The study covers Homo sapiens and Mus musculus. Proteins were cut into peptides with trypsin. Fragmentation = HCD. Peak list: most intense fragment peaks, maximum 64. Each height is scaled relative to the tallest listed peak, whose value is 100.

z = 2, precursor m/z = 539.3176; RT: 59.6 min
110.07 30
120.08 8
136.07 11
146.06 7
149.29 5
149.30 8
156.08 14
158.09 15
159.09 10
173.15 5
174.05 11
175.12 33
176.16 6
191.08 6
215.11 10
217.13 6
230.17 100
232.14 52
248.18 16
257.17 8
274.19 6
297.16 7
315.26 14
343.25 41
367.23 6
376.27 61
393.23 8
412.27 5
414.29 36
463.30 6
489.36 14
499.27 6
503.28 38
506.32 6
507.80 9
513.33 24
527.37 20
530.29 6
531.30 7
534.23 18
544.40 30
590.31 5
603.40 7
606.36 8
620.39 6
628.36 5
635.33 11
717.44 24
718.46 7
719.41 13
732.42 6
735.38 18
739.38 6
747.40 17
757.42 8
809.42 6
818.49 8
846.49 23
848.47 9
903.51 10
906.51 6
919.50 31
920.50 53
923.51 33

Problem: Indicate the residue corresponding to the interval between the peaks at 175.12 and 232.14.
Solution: A difference of 57.02 is observed; it matches glycine (G), residue mass 57.02.

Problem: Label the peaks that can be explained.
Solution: [(175.12, "y1 +R"), (232.14, "y2 +G"), (735.38, "y6"), (343.25, "b1 +[TMT6plex]-L"), (414.29, "b2 +A"), (527.37, "b3 +L"), (717.44, "b4 +W[Trp->Kynurenin]"), (846.49, "b5 +E"), (903.51, "b6 +G"), (158.09, "y1-NH3"), (215.11, "y2-NH3"), (534.23, "y4-NH3"), (315.26, "a1"), (818.49, "a5"), (159.09, "Imm-W"), (230.17, "whole tag")]

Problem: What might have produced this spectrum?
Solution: [TMT6plex]-LALW[Trp->Kynurenin]EGR (85%)

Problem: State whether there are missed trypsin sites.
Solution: Count: 0.

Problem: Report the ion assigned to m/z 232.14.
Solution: Assignment for m/z 232.14: y2, i.e. the last 2 residues (GR), charge 1+.

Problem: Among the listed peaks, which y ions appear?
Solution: y1, y2 and y6.